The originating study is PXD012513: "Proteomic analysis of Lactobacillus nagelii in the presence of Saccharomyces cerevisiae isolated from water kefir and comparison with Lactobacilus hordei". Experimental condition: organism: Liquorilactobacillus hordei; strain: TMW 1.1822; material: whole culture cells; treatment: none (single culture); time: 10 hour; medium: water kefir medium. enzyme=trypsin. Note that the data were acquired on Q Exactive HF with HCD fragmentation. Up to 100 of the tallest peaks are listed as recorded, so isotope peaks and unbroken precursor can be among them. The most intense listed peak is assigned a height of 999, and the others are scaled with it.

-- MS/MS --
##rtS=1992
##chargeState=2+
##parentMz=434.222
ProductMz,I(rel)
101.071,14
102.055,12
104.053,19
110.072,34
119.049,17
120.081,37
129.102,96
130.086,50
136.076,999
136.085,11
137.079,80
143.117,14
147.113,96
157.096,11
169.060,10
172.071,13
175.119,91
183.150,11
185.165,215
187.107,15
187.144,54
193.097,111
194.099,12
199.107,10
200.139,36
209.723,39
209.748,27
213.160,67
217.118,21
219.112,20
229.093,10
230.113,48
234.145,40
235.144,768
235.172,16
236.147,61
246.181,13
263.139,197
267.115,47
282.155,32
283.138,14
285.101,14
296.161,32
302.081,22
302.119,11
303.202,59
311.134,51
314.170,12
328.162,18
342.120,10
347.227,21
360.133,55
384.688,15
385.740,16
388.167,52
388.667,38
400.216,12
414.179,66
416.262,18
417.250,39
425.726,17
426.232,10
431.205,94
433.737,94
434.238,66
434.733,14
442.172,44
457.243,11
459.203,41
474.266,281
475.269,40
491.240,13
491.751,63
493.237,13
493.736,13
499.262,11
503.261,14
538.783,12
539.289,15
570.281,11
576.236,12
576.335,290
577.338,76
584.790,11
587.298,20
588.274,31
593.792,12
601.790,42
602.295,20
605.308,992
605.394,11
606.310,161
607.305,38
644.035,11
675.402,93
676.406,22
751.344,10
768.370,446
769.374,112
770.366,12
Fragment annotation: 104.05 [imm(M)]; 129.10 [y1-18]; 130.09 [y1-17]; 136.08 [imm(Y)]; 137.08 [imm(Y)+i]; 147.11 [y1]; 157.10 [internal GV]; 172.07 [internal GN]; 229.09 [internal GNG]; 235.14 [a2]; 236.15 [a2+i]; 246.18 [y2]; 263.14 [b2]; 303.20 [y3]; 328.16 [internal GNGV]; 360.13 [internal MGNG]; 384.69 [y7(2+)]; 400.22 [y4-17]; 457.24 [y5-17]; 474.27 [y5]; 475.27 [y5+i]; 605.31 [y6]; 606.31 [y6+i]; 751.34 [y7-17]; 768.37 [y7]; 769.37 [y7+i]
Peptide: VYMGNGVK, 0.99
Modifications: none; Chemical formula: C38H62N10O11S; Matched intensity: 63%; Backbone bonds with an ion: 6 of 7; From protein: Carboxypeptidase (BSQ49_07200, A0A3S6QPQ1); Measured neutral mass: 866.429 Da; Order not fixed by the main ion series: G4-N5